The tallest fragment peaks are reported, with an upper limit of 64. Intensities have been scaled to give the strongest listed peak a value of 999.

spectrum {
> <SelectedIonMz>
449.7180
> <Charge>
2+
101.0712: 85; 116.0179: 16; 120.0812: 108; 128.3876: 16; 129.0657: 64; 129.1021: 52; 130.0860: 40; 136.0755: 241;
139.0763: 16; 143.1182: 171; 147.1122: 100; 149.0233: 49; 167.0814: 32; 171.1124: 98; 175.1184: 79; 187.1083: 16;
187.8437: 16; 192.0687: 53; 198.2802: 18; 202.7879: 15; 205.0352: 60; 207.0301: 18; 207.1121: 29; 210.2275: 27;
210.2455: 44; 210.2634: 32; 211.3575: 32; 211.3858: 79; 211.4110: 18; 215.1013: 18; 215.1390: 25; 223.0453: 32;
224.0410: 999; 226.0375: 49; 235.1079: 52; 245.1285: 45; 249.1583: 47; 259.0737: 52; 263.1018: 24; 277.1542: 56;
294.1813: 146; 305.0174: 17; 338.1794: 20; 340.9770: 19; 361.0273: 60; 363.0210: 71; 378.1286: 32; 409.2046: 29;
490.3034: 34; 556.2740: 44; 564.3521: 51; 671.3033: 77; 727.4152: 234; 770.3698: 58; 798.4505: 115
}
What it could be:
1. GAVDFDFK, 99%
Mods: none | Formula: C42H59N9O13 | Backbone bonds with an ion: 6 of 7 | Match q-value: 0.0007 | Taxon: Bacillus subtilis | Neutral mass: 897.421 Da
Peak identities:
- y2, 294.1813
- immonium F, 120.0812
- y1, 147.1122
- a2, 101.0712
- y5, 671.3033
- b2, 129.0657
- y6, 770.3698
- y2-NH3, 277.1542
- y1-H2O, 129.1021
- y4, 556.2740
- y1-NH3, 130.0860
- y3, 409.2046

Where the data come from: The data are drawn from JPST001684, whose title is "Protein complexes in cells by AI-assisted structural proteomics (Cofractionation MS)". The sample was sourced from Bacillus subtilis subsp. subtilis str. 168. The sample: strain: 168. enzyme=trypsin. These spectra were measured on Q Exactive.